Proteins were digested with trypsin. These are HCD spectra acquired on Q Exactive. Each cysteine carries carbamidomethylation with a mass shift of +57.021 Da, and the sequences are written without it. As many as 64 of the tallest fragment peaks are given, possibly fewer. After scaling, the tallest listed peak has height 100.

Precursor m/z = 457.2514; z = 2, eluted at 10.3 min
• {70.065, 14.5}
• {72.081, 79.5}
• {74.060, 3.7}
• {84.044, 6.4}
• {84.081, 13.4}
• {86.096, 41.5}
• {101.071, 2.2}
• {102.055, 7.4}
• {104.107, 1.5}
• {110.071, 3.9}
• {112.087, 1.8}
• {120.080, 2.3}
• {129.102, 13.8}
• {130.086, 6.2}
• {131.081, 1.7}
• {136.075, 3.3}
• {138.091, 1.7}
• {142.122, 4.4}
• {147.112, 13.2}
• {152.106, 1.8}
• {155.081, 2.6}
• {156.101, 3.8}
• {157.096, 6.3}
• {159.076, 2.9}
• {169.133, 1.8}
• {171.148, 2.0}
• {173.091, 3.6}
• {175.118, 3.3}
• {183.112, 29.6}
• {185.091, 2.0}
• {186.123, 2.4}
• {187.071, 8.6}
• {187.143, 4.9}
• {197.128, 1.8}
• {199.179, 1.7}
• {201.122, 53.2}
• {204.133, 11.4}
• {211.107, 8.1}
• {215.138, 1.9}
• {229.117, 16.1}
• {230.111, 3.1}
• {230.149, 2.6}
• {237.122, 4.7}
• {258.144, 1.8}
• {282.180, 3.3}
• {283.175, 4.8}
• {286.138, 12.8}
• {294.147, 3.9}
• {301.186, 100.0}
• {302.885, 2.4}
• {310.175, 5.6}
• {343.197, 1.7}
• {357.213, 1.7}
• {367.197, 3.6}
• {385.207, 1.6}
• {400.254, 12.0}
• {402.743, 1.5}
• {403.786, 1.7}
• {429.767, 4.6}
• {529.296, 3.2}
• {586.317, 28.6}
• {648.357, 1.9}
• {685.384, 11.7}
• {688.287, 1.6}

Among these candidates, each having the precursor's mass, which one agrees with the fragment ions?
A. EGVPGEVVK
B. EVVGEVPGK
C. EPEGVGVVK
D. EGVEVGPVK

Answer: B

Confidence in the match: 0.99
Interpreted peaks:
P immonium: 70.065
V immonium: 72.081
E-H2O immonium: 84.044
K-NH3 immonium: 84.081
a1: 102.055
y1-H2O: 129.102
y1-NH3: 130.086
y1: 147.112
internal-PG: 155.081
internal-VG: 157.096
internal-GE-CO: 159.076
internal-VP-CO: 169.133
y2-H2O: 186.123
internal-GE: 187.071
internal-VP: 197.128
a2: 201.122
y2: 204.133
b2-H2O: 211.107
b2: 229.117
y3-H2O: 283.175
internal-VGE: 286.138
y3: 301.186
b3-H2O: 310.175
y7^2: 343.197
a4: 357.213
b4-H2O: 367.197
b4: 385.207
y4: 400.254
y5: 529.296
y6: 586.317
y7: 685.384